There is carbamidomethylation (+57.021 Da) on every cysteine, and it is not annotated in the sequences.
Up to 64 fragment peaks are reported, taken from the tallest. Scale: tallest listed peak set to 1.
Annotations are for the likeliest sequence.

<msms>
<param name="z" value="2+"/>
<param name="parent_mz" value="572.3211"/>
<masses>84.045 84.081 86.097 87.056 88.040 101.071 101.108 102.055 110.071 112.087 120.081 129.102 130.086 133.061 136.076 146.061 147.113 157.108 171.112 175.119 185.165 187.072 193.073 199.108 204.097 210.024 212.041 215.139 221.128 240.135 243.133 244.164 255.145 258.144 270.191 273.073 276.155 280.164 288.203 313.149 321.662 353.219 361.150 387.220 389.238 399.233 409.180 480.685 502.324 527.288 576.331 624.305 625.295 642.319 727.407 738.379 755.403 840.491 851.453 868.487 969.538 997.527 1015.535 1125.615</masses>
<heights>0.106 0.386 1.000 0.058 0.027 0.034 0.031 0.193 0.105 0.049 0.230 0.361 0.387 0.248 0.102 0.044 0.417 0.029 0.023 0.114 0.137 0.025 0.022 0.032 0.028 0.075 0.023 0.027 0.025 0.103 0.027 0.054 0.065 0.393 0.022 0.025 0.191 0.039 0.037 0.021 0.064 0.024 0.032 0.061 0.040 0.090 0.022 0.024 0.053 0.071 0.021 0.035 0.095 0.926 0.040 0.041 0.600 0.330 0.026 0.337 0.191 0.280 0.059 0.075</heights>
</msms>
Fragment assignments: {"147.11": "y1 +K", "276.16": "y2 +E", "389.24": "y3 +L", "502.32": "y4 +L", "270.19": "b2 +RI", "399.23": "b3 +E", "527.29": "b4 +Q", "642.32": "b5 +D", "321.66": "b5 2+", "755.40": "b6 +L", "868.49": "b7 +L", "997.53": "b8 +E", "129.10": "y1-H2O", "130.09": "y1-NH3", "258.14": "y2-H2O", "255.15": "b4-H2O 2+", "624.31": "b5-H2O", "625.30": "b5-NH3", "313.15": "b5-NH3 2+", "738.38": "b6-NH3", "851.45": "b7-NH3", "727.41": "a6", "840.49": "a7", "969.54": "a8", "215.14": "internal IE-CO", "243.13": "internal IE", "84.05": "immonium E-H2O", "84.08": "immonium K-NH3", "86.10": "immonium L/I", "88.04": "immonium D", "101.07": "immonium Q", "101.11": "immonium K", "102.06": "immonium E", "112.09": "immonium R-NH3"}
Putative peptide: RIEQDLLEK
Assignment confidence: high, 99%
Modifications: none
Elemental formula: C49H86N14O17
Theoretical neutral mass: 1142.6295 Da
Error: -1.7 ppm
Bonds covered: 7 of 8
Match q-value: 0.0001
Species: Rattus norvegicus
Precursor neutral mass: 1142.628 Da

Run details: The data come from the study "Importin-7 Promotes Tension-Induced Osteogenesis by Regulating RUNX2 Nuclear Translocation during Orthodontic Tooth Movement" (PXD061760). Source species: Rattus norvegicus. Sample conditions: material: bone marrow mesenchymal stem cells (lysate); pull-down: IgG control; extract: immunoprecipitate. Protease: trypsin. The data come from Q Exactive. Charge deconvolution was applied to those fragments whose charge was readable.